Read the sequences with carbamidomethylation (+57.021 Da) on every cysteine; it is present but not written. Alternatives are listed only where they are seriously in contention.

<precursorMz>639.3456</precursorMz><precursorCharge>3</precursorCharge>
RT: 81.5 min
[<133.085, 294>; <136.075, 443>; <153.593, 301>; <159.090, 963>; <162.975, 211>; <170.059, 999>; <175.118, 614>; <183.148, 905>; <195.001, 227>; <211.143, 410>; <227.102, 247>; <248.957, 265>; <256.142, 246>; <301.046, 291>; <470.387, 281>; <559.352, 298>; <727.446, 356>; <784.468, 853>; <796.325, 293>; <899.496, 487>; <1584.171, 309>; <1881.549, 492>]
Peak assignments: 175.118 is y1; 559.352 is y5; 727.446 is y7; 784.468 is y8; 899.496 is y9; 256.142 is a2; 183.148 is PI-CO internal; 211.143 is PI internal; 136.075 is immonium Y; 159.090 is immonium W
Likeliest peptide: WPILTDKYDGPAASLIR (prob. 90%)
Mods: none
Mass error: -2.8 ppm
Cleavages seen: 5 of 16
From protein: Glucose-1-phosphate adenylyltransferase (glgC3, A0A0K2GHD2)
Taxon: Nitrospira moscoviensis

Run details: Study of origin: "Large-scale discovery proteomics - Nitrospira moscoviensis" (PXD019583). Species: Nitrospira moscoviensis. Recorded for this sample: run type: fraction series; strain: M-1; genome: NZ_CP011801.1; material: cells; medium: NOB mineral salts medium with nitrite; setting: membrane bioreactor, steady state; extract: soluble protein fraction, high pH reversed-phase fractionated; fraction: high pH fraction 7. The protein sample was treated with trypsin for digestion. Instrument | Q Exactive.